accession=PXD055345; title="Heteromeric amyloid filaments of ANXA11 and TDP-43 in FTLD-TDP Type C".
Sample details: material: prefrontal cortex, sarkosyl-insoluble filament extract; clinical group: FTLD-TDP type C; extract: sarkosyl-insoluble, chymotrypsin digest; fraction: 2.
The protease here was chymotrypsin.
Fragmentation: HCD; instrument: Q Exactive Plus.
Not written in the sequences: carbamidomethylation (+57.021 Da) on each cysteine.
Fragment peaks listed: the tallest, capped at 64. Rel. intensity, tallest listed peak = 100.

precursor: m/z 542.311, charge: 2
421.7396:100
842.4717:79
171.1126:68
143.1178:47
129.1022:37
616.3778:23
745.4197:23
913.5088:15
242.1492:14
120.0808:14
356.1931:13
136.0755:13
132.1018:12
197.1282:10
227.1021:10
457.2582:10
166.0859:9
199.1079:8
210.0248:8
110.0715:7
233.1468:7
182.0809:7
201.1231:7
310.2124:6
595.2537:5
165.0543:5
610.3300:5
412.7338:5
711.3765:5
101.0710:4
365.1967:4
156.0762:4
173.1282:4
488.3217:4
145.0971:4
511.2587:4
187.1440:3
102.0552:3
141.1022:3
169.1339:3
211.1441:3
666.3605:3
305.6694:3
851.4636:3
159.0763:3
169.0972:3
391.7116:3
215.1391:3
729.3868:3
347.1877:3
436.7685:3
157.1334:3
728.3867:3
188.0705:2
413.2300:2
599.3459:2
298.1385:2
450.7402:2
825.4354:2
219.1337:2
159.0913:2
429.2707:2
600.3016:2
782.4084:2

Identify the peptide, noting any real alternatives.
GLAPEQRVTL, probability 99%

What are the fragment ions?
101.0710 Q immonium
102.0552 E immonium
132.1018 y1
141.1022 int. AP-CO
143.1178 a2
169.0972 int. AP
171.1126 b2
173.1282 int. VT-CO
199.1079 int. PE-CO
201.1231 int. VT
215.1391 y2-H2O
227.1021 int. PE
233.1468 y2
242.1492 b3
298.1385 int. APE
412.7338 y7-H2O++
413.2300 y7-NH3++
421.7396 y7++
457.2582 y8++
488.3217 y4
511.2587 int. PEQR
599.3459 y5-NH3
610.3300 int. PEQRV
616.3778 y5
711.3765 int. PEQRVT
728.3867 y6-NH3
745.4197 y6
842.4717 y7
913.5088 y8

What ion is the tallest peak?
The peak at m/z 421.7396 is the ion y7++, which here means the last 7 residues (PEQRVTL), charge 2+.

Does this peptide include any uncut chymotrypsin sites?
Uncut after L2; total 1.